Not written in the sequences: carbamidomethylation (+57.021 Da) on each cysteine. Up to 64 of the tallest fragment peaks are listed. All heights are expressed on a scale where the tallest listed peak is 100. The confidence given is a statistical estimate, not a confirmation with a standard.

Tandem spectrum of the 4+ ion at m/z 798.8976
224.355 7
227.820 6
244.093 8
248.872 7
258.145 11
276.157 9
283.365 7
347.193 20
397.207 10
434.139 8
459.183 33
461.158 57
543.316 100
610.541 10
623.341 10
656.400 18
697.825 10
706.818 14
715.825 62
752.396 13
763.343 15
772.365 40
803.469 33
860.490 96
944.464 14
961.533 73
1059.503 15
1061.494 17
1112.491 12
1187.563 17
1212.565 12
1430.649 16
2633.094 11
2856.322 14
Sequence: TTEELDRVDQNELVSASESQTGFLPVAEK (highly likely)
Modified residues: none; Molecular formula: C135H218N36O53; Theoretical neutral mass: 3191.5470 Da; Precursor error: +4.5 ppm; Intensity explained: 69%; Species: Mus musculus; Neutral mass: 3191.561 Da
Ion assignments:
  543.316 y5+
  860.490 y8+
  961.533 y9+
  715.825 b12++
  772.365 b13++
  803.469 y7+
  347.193 y3+
  656.400 y6+
  1187.563 b10+
  1430.649 b12+
  1059.503 b9+
  706.818 b12-H2O++
  944.464 b8+
  258.145 y2-H2O+
  397.207 PVAE internal
  276.157 y2+
  244.093 DQ internal

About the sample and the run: Sample origin: Mus musculus. Lysis in 100 mM sodium carbonate; 20,000 g pellet as membrane fraction solubilised in RIPA; FASP digestion with trypsin/LysC; nano-LC C18 EASY-Spray column on Q Exactive, label-free (LFQ). The sample: strain: F9; tumor type: teratocarcinoma; extract: membrane-enriched fraction. Enzyme used for proteolysis: trypsin. These are HCD spectra acquired on Q Exactive.